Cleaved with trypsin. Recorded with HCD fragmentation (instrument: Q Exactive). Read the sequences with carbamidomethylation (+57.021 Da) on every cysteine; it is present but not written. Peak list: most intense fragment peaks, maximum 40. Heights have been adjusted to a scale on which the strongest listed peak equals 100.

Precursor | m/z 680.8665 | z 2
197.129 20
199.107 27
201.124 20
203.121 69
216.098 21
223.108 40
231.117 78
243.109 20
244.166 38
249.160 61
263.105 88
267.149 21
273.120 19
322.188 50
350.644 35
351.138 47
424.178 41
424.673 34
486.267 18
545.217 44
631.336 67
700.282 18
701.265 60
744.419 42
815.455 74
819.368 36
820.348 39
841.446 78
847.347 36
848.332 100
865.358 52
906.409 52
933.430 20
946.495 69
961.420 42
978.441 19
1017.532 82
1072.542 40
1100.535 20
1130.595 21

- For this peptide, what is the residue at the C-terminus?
  Residue: lysine (K).

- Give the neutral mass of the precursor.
  The value is 1359.718 Da, the product of (m/z − 1.00728) and 2.

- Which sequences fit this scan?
  1. VMIAMAIACRPK 0.99

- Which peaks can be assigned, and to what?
  a2+ (203.121); b2+ (231.117); y2+ (244.166); y5+ (631.336); y6+ (744.419); y7+ (815.455); y8+ (946.495); y9+ (1017.532); b10-NH3+ (1100.535)

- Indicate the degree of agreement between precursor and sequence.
  By calculation the m/z is 680.8667, which means an error of -0.3 ppm.